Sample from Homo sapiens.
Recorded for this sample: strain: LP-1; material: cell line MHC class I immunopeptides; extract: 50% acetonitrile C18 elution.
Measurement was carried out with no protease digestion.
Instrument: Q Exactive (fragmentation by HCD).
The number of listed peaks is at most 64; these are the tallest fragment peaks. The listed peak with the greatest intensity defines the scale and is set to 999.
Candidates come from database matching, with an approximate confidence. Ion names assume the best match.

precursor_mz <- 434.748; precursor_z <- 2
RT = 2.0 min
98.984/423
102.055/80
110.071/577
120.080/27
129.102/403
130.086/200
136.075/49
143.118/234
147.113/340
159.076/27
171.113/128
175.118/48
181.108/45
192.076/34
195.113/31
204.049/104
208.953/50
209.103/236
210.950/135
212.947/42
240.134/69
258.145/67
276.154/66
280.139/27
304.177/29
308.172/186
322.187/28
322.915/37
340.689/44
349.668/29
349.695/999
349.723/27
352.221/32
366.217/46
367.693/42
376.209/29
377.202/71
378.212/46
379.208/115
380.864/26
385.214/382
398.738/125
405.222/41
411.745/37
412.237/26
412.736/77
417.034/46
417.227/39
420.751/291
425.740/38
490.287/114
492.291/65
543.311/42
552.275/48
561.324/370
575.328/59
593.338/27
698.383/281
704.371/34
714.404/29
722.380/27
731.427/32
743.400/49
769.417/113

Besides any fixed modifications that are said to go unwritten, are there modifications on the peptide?
None to report.

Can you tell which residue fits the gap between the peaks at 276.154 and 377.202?
Between the peaks lies a gap of 101.048, matching threonine (T), for which the residue mass is 101.048.

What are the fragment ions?
immonium E	102.055
immonium H	110.071
y1-18	129.102
y1-17	130.086
a2	143.118
y1	147.113
b2	171.113
internal-AH-28	181.108
internal-AH	209.103
y2-18	258.145
y2	276.154
internal-AHA	280.139
b3	308.172
internal-HAL	322.187
y6-18(2+)	340.689
y6(2+)	349.695
y7-18(2+)	376.209
y3	377.202
b4	379.208
y7(2+)	385.214
prec-18(2+)	425.740
y4	490.287
b5	492.291
y5-18	543.311
y5	561.324
b6-18	575.328
b6	593.338
y6	698.383
b7-18	704.371
b7	722.380
y7	769.417

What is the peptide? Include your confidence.
VAHALTEK
Assignment confidence: very high, 99%

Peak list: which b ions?
b2, b3, b4, b5, b6 and b7.

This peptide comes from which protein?
T-complex protein 1 subunit gamma (CCT3, P49368), residues 418 to 425.